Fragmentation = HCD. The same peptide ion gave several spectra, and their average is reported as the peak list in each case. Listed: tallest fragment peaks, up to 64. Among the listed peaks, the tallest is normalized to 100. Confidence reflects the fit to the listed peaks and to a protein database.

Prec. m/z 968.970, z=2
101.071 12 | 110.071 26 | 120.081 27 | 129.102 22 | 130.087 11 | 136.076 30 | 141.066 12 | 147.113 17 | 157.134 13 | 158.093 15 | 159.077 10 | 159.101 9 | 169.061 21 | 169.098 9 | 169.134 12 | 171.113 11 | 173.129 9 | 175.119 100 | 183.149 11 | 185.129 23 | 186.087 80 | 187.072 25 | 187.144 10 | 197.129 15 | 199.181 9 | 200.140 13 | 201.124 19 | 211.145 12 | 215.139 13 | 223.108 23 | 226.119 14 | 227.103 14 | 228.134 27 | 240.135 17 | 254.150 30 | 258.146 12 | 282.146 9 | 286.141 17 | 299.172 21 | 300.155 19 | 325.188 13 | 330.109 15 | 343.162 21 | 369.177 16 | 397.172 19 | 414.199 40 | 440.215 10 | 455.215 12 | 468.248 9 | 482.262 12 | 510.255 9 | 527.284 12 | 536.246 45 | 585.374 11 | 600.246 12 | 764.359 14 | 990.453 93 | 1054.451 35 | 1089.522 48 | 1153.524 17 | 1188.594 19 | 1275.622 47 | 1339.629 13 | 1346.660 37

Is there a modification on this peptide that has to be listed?
Yes, specifically oxidation on M14.

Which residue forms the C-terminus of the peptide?
Arginine (R).

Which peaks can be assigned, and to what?
m/z 136.076: immonium Y
m/z 158.093: a2
m/z 169.061: b2-NH3
m/z 175.119: y1
m/z 186.087: b2
m/z 240.135: internal ASV-H2O
m/z 258.146: internal ASV
m/z 282.146: b3-NH3
m/z 299.172: b3
m/z 300.155: internal DLA
m/z 343.162: internal NLD
m/z 397.172: b4-NH3
m/z 414.199: b4
m/z 455.215: internal PELD
m/z 510.255: b5-NH3
m/z 527.284: b5
m/z 536.246: y4-CH4SO
m/z 600.246: y4
m/z 764.359: y6-CH4SO
m/z 990.453: y8-CH4SO
m/z 1054.451: y8
m/z 1089.522: y9-CH4SO
m/z 1153.524: y9
m/z 1188.594: y10-CH4SO
m/z 1275.622: y11-CH4SO
m/z 1339.629: y11
m/z 1346.660: y12-CH4SO

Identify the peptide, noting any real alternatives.
#1 ANLDLASVVPELDM(+15.99)YDR [0.99]